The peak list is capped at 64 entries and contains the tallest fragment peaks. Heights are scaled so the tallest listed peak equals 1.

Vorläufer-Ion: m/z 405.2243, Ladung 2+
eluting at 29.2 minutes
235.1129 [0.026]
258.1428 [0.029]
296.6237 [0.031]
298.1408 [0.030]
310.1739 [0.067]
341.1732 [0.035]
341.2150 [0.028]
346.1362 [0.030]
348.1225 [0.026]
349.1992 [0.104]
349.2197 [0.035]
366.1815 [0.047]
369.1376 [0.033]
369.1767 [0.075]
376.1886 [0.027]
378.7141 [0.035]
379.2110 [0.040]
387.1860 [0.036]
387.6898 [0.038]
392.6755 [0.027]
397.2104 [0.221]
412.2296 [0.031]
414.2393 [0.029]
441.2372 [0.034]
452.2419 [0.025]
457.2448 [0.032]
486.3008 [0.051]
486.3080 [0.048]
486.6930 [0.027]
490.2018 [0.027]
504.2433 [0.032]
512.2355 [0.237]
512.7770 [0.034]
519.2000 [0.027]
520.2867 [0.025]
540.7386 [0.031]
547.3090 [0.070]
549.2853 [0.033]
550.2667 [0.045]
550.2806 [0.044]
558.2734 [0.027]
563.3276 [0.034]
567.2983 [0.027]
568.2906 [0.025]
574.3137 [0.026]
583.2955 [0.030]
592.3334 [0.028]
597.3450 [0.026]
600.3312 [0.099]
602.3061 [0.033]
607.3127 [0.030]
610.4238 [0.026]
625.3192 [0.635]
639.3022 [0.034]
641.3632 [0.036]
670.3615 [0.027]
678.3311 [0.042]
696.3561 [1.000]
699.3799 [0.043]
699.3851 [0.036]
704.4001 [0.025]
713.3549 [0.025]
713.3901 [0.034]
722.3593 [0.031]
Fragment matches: y6+ = 696.3561 | y5+ = 625.3192 | y4+ = 512.2355 | y3+ = 397.2104 | y2+ = 310.1739 | internal AIDS = 387.1860 | y5-H2O+ = 607.3127
Plausible peptides:
1. IAIDSYK 0.99
Precursor error: +1.2 ppm
Share of listed intensity explained: 52%
Cleavages seen: 5 of 6
Observed mass: 808.434 Da
Residues whose order the peaks leave open: Y6-K7

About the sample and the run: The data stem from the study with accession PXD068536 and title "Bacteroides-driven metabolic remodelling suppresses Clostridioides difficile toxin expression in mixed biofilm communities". The sample was obtained from Phocaeicola dorei CL02T00C15. Experimental condition: strain: CL02T00C15; medium: SAB+ broth. Digestion of the proteins employed trypsin. Instrument | timsTOF Pro.